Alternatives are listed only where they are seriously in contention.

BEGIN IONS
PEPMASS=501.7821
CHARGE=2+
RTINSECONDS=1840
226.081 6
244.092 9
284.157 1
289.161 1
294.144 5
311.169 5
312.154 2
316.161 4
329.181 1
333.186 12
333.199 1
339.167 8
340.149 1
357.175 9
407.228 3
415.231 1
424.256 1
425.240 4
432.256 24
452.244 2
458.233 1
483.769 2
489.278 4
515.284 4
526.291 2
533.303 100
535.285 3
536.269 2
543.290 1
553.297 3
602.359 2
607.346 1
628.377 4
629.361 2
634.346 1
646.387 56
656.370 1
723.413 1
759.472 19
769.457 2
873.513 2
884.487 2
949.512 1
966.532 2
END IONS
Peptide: ENLLTVTGR
Confidence: very high
Also possible: n/a
PTMs: none
Elemental formula: C42H75N13O15
Calculated monoisotopic mass: 1001.5506 Da
Mass error: -0.9 ppm
Organism: Caulobacter vibrioides
Observed mass: 1001.550 Da
Peak annotations:
ion	m/z
y3	333.186
y4	432.256
y5	533.303
y6	646.387
y7	759.472
y8	873.513
b2	244.092
b3	357.175
y3-NH3	316.161
y4-NH3	415.231
y6-H2O	628.377
y6-NH3	629.361
b2-H2O	226.081
b3-H2O	339.167
b3-NH3	340.149
b4-H2O	452.244
b5-H2O	553.297
a3	329.181

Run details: Species of origin: Caulobacter vibrioides NA1000. Sample details: strain: NA1000; material: whole cells. The digesting enzyme was trypsin. Run on timsTOF Pro.